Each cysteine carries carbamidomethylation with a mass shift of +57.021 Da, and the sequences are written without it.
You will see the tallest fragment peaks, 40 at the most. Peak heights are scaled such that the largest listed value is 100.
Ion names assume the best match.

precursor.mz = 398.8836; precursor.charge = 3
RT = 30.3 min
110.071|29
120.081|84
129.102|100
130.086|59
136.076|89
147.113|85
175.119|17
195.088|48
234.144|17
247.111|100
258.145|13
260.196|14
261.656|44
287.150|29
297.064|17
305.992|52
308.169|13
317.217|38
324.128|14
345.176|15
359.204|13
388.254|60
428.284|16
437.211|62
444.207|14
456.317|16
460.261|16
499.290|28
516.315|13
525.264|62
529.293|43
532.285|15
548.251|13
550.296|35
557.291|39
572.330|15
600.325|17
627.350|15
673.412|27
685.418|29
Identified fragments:
| m/z | ion |
|---|---|
| 147.113 | y1 +K |
| 260.196 | y2 +L |
| 317.217 | y3 +G |
| 388.254 | y4 +A |
| 516.315 | y5 +Q |
| 308.169 | b3 +LGH |
| 437.211 | b4 +E |
| 550.296 | b5 +L |
| 129.102 | y1-H2O |
| 130.086 | y1-NH3 |
| 499.290 | y5-NH3 |
| 532.285 | b5-H2O |
| 324.128 | internal-GHE |
| 110.071 | immonium H |
First choice: LGHELQ[Deamidated]QAGLK, probability 60%; LGHELQQAGLK with an M+1 precursor, probability 25%
Either deamidation, or the instrument picked a heavier isotope.
Protein match: Nuclear mitotic apparatus protein 1 (NUMA1, Q14980); Location: 1655-1665; Neutral mass: 1193.629 Da

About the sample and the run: Taxonomy: Homo sapiens. Protease used: trypsin. Peptide fragmentation: HCD.